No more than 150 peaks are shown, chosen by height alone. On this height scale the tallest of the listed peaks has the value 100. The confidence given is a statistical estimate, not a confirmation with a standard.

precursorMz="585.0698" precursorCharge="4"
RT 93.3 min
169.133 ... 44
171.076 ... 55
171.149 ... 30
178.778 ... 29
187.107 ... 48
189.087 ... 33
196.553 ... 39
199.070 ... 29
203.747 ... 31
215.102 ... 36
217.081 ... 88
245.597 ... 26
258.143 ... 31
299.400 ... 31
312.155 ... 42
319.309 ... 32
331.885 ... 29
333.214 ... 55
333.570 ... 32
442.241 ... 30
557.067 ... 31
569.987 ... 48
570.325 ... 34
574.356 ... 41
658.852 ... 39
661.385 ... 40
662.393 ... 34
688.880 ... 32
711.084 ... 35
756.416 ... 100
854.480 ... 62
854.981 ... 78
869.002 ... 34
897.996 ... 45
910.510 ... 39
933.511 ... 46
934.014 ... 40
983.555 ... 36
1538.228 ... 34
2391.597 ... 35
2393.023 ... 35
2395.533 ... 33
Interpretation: GVTDVASPVDVRVPFHSLQSVK
Est. probability: 0.90
Other contenders: -
Modifications: none
Elemental formula: C104H169N29O32
Theoretical neutral mass: 2336.2488 Da
Intensity explained: 40%
Protein match: Carboxypeptidase A1 (CPA1, A0A671V097)
Location: 67-88
Protein's organism: Sparus aurata
Marked peaks: {"258.143": "b3", "312.155": "internal PVD", "333.214": "y3", "569.987": "y15(3+)", "570.325": "y15(3+) isotope", "574.356": "y5", "661.385": "y6", "662.393": "y6 isotope", "756.416": "y13(2+)", "854.480": "y15(2+)", "854.981": "y15(2+) isotope", "897.996": "y16(2+)", "933.511": "y17(2+)", "934.014": "y17(2+) isotope"}

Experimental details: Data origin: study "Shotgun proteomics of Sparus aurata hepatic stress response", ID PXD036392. Sample: Sparus aurata. The sample: material: liver; trial: overcrowding; time: 54 days. Protease used: trypsin. MS used: Q Exactive.